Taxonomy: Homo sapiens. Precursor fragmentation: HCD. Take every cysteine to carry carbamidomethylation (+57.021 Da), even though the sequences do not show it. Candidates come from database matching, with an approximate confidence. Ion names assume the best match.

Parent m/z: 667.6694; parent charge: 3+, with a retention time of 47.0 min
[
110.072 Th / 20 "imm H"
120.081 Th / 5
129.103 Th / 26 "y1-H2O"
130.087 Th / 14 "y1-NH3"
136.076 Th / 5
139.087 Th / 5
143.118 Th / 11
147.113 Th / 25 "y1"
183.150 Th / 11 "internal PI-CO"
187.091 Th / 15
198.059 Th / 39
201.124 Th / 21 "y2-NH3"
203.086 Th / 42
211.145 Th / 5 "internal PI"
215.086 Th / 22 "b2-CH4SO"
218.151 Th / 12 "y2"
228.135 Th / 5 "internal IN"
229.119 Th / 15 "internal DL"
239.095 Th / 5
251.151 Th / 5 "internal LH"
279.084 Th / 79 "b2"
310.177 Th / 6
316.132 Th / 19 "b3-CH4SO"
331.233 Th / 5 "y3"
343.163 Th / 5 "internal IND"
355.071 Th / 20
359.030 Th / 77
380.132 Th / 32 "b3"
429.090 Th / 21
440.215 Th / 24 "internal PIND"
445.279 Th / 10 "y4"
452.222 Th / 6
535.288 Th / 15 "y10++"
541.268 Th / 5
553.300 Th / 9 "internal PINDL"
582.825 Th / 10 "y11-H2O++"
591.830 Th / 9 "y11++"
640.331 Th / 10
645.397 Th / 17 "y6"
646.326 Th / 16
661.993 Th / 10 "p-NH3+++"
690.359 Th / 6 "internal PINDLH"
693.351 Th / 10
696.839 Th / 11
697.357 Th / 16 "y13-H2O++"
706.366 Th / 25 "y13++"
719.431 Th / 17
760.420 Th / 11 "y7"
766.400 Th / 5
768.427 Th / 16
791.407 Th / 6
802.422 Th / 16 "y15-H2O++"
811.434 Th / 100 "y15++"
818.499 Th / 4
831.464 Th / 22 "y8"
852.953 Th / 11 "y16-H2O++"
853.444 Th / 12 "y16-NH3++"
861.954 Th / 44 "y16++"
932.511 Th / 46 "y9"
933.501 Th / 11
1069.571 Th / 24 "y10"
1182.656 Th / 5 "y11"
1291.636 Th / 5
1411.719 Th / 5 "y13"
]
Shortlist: {"MM(ox)TPINDLHTADSLNLAK": "60%", "M(ox)MTPINDLHTADSLNLAK": "40%"}
Too few site-determining ions to place the modification firmly.
Organism: Homo sapiens